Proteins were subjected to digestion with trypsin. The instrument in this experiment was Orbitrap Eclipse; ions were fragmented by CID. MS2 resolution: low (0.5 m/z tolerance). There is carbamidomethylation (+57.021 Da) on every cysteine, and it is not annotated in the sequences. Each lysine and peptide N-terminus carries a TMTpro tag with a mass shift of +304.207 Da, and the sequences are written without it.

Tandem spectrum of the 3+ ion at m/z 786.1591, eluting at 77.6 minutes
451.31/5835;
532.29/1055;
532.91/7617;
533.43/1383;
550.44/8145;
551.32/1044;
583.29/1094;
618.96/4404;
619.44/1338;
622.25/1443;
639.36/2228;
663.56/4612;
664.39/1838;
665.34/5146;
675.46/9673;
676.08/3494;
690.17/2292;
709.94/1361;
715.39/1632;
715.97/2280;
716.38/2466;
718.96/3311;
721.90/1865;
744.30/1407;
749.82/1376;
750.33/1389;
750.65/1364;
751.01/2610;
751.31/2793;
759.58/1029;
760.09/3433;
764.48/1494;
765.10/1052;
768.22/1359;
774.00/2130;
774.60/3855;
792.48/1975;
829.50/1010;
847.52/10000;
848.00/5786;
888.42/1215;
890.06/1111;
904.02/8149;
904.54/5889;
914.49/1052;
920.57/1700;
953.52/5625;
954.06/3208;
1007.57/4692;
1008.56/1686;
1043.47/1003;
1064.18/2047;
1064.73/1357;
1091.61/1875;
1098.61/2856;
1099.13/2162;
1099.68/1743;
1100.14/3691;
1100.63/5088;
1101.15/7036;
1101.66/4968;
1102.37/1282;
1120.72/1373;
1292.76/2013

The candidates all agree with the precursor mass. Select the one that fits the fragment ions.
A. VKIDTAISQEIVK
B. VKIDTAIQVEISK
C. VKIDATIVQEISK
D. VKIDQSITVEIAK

A, which is VKIDTAISQEIVK.

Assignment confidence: 99%
Fragment matches: 451.31: y1; 532.91: b4++; 550.44: y2; 551.32: y2 isotope; 618.96: b6++; 663.56: y3; 664.39: y3 isotope; 675.46: b7++; 718.96: b8++; 774.00: b9-H2O++; 792.48: y4; 847.52: b10++; 904.02: b11++; 920.57: y5; 953.52: b12++; 1007.57: y6; 1008.56: y6 isotope; 1064.73: b4; 1120.72: y7; 1292.76: y9